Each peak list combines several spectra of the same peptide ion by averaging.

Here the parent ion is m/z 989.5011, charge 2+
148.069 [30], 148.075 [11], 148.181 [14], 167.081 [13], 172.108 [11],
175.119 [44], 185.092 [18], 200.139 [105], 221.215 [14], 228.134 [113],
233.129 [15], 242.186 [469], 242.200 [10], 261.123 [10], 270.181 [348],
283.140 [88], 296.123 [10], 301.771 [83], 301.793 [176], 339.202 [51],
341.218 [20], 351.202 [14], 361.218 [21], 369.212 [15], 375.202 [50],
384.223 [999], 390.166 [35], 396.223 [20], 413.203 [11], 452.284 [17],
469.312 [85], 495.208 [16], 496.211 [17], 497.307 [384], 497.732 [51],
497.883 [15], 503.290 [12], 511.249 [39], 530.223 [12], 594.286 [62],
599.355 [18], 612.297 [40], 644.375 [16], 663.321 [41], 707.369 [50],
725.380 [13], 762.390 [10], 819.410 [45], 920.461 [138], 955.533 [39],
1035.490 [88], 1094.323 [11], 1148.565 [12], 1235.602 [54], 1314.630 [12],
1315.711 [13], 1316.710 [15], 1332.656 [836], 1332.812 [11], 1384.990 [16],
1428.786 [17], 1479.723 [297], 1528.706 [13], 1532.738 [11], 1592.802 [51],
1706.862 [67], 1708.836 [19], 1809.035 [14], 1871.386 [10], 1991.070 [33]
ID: [+58.0055]-VLNIFPSIDTGVC[+58.0055]AASVR
Conf.: about even
Not ruled out: none close
Matched peaks:
| m/z | ion |
|---|---|
| 175.12 | y1 |
| 361.22 | y3 |
| 725.38 | b6-NH3 |
| 1528.71 | b14-H2O |
| 503.29 | y5 |

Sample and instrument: This sample is of Escherichia coli origin. Fragmentation: HCD.